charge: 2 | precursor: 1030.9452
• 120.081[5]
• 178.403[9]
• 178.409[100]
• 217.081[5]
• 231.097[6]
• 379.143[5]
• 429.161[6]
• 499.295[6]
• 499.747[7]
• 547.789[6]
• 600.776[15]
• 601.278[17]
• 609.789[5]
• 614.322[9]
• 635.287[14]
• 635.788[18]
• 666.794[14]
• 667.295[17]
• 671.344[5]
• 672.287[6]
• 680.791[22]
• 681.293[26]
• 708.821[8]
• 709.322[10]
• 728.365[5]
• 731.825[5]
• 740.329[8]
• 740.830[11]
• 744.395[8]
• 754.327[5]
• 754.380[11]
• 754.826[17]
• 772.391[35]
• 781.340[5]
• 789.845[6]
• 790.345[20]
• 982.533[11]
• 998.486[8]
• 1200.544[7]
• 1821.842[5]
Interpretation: (+304.21)-GHDGTPESDC(+57.02)FAFTES
Confidence in the match: very strong, 99%
Explained intensity: 39%; Cleavages seen: 9 of 15; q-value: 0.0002; Organism: Homo sapiens; Measured neutral mass: 2059.876 Da; Peptide ends: one end was not made by the enzyme; Order not fixed by the main ion series: G1-H2, P6-E7, S8-D9, F13-S16
Ion assignments: 772.391 = b(5) | 681.293 = b(10)++ isotope | 680.791 = b(10)++ | 601.278 = b(9)++ isotope | 600.776 = b(9)++ | 754.380 = b(5)-H2O | 614.322 = b(3) | 998.486 = b(7) | 744.395 = a(5) | 1200.544 = b(9) | 789.845 = b(12)++ | 429.161 = internal-PESD | 499.295 = b(2) | 754.327 = b(11)++ | 671.344 = b(4) | 217.081 = y(2)-H2O | 379.143 = internal-C(+57.02)FA | 120.081 = imm(F)

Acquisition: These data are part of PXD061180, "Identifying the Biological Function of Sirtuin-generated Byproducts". The origin of the sample is Homo sapiens. The sample: strain: HCT116; material: cell lysate; extract: soluble fraction after 48-58 °C heat gradient; multiplexed treatments: water control, O-acetyl-ADP-ribose, ADP-ribose, nicotinamide, NAD, AMP (1 mM each). The sample was digested using trypsin. Fragmentation by HCD; spectra measured on Orbitrap Fusion Lumos.